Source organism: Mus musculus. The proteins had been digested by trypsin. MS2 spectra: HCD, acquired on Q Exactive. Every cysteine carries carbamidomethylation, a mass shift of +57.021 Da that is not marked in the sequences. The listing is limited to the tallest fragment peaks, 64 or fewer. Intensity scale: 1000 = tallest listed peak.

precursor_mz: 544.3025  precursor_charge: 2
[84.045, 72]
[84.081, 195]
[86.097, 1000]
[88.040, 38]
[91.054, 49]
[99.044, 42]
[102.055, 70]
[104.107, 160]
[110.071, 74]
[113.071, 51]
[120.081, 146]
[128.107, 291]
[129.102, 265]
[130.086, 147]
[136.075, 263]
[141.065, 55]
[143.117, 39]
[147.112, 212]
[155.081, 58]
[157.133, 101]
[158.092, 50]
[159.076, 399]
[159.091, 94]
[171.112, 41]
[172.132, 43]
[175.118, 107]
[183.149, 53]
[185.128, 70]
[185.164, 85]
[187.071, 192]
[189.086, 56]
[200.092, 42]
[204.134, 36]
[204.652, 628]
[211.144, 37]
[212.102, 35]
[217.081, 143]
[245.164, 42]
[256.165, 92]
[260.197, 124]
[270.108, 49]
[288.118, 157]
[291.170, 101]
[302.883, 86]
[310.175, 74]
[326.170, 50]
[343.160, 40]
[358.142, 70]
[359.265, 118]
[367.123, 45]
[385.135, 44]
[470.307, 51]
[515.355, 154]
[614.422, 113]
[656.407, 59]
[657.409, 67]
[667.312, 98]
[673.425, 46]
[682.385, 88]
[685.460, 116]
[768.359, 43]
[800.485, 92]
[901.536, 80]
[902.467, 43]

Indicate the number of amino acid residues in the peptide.
It has 11 residues.

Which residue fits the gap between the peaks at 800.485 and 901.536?
The peaks are 101.051 apart, matching threonine (T) with residue mass 101.048.

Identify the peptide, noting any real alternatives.
N(deam)ATDAVGVVLK
Conf.: confident

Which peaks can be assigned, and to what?
86.097 imm L/I
159.076 a2
129.102 y1-H2O
147.112 y1
84.081 imm K-NH3
187.071 b2
288.118 b3
515.355 y5
130.086 y1-NH3
217.081 internal-TD
260.197 y2
359.265 y3
685.460 y7
614.422 y6
800.485 y8
256.165 internal-VGV
901.536 y9
189.086 internal-TD-CO
270.108 b3-H2O
385.135 b4-H2O
171.112 internal-AV
343.160 internal-DAVG
143.117 internal-AV-CO
88.040 a1

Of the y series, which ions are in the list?
y1, y2, y3, y5, y6, y7, y8 and y9.